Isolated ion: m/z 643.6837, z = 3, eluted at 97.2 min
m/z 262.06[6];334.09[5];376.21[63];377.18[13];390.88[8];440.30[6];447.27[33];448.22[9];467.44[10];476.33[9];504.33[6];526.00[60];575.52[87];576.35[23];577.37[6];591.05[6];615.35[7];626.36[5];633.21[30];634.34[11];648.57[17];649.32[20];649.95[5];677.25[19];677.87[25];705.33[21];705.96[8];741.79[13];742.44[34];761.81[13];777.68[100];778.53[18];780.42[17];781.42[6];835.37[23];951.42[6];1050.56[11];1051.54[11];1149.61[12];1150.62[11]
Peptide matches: {"[TMT6plex]-SPASDTYVVFGEAK[TMT6plex]": 0.99}
Chemical formula: C82[13C]8H139N17[15N]2O27; Theoretical neutral mass: 1928.0297 Da; Precursor mass error: -0.2 ppm; Explained intensity: 73%; Cleavages seen: 7 of 13; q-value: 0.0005; Protein match: NAC-alpha domain-containing protein 1 (NACAD, O15069); Taxon: Homo sapiens
Assignments: 376.21 is y1, 377.18 is y1 isotope, 390.88 is y5++, 440.30 is y6++, 447.27 is y2, 448.22 is y2 isotope, 467.44 is b7-H2O++, 476.33 is b7++, 526.00 is b8++, 575.52 is b9++, 576.35 is y3, 577.37 is y3 isotope, 615.35 is y4-H2O, 633.21 is y4, 634.34 is y4 isotope, 649.32 is b10++, 677.25 is b11++, 741.79 is b12++, 777.68 is b13++, 780.42 is y5, 781.42 is y5 isotope, 951.42 is b7, 1050.56 is b8, 1149.61 is b9

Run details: organism=Homo sapiens. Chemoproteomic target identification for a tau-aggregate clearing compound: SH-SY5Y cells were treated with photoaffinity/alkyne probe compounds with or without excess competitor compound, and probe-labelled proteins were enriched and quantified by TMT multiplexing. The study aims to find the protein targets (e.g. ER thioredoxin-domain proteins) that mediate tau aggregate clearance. Sample conditions: strain: SH-SY5Y; material: cell lysate; extract: streptavidin enrichment of probe-labelled proteins. The enzyme used for digestion was trypsin. Acquisition: CID on Orbitrap Fusion Lumos. Fragment masses are of low resolution, good to about 0.5 m/z.